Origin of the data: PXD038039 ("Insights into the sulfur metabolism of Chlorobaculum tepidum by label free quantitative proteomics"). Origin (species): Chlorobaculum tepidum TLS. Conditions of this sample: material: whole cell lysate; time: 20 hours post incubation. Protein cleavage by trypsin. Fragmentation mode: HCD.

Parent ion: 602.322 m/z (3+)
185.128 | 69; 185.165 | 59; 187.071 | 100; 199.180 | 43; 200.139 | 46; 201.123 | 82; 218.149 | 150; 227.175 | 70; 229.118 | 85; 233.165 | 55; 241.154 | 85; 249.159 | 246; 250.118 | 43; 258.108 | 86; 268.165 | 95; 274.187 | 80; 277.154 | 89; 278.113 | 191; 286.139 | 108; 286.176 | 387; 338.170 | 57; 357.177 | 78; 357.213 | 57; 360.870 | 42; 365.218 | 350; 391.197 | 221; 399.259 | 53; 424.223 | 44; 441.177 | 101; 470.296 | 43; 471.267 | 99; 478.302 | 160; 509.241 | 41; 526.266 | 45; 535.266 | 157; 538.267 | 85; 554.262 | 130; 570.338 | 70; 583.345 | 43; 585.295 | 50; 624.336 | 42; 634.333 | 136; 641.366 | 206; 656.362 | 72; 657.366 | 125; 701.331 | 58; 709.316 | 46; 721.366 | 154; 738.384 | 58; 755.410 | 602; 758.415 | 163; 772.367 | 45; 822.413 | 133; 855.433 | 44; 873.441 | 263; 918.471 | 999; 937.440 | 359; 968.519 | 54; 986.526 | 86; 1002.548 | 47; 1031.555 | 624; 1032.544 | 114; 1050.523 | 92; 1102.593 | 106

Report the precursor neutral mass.
The m/z less the proton mass (1.00728), all multiplied by 3, is 1803.944 Da.

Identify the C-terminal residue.
Arginine, R.

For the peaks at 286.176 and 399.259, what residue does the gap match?
Spacing 113.083 -> leucine or isoleucine (L/I), residue mass 113.084.

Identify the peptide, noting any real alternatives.
TALLAGEVIDTSVM(+15.99)NVR, 99%

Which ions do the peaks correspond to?
258.108 int. AGE, 268.165 b3-H2O+, 274.187 y2+, 286.139 int. GEV, 286.176 b3+, 357.177 int. AGEV, 399.259 b4+, 470.296 b5+, 471.267 y4-CH4SO+, 535.266 y4+, 570.338 y5-CH4SO+, 634.333 y5+, 656.362 b7+, 657.366 y6-CH4SO+, 721.366 y6+, 758.415 y7-CH4SO+, 822.413 y7+, 873.441 y8-CH4SO+, 937.440 y8+, 986.526 y9-CH4SO+, 1050.523 y9+

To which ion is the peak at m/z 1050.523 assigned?
The peak at m/z 1050.523 is y9+: the last 9 residues (IDTSVMNVR), charge 1+.

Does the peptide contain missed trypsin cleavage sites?
None present.